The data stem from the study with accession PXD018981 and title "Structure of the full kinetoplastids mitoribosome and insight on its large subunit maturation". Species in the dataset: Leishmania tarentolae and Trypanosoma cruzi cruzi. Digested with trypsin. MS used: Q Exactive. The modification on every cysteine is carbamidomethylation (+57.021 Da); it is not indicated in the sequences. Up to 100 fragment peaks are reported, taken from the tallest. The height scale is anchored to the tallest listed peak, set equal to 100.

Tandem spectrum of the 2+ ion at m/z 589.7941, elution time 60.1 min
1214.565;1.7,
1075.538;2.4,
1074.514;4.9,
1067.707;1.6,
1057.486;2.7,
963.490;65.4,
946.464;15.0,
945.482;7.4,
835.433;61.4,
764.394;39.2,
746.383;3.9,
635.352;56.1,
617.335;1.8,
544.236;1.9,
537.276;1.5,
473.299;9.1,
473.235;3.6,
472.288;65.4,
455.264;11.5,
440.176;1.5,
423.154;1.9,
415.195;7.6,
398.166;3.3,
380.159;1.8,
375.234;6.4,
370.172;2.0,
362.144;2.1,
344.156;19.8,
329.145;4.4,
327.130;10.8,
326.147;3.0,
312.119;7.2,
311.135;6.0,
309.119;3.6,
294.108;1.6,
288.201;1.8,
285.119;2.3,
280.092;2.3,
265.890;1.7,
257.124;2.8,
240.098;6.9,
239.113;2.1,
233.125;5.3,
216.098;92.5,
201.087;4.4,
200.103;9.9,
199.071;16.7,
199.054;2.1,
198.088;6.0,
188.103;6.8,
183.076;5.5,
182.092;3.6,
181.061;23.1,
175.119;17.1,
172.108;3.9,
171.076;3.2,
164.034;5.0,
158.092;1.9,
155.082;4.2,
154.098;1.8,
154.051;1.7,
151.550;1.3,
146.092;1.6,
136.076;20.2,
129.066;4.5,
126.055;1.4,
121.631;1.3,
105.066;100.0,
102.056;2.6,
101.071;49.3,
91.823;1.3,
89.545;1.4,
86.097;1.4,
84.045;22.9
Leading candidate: SQQAEYPSLR, confident, 99%
PTMs: none
Calculated mass: 1177.5728 Da
Matched intensity: 75%
Bonds covered: 8 of 9
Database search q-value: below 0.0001
Residues whose order the peaks leave open: S1-Q2
Identified fragments:
mz,ion
216.098,b2
963.490,y8
472.288,y4
835.433,y7
635.352,y5
101.071,Q immonium
764.394,y6
84.045,E-H2O immonium
136.076,Y immonium
344.156,b3
175.119,y1
199.071,b2-NH3
946.464,y8-NH3
455.264,y4-NH3
327.130,b3-NH3
200.103,int QA
415.195,b4
945.482,y8-H2O
188.103,a2
375.234,y3
198.088,b2-H2O
311.135,int QAE-H2O
183.076,int AE-H2O
1074.514,y9-NH3
201.087,int AE
329.145,int QAE
746.383,y6-H2O
172.108,int QA-CO
398.166,b4-NH3
326.147,b3-H2O
257.124,int QQ
102.056,E immonium
158.092,y1-NH3
544.236,b5
288.201,y2
617.335,y5-H2O
537.276,y9-H2O 2+
86.097,L/I immonium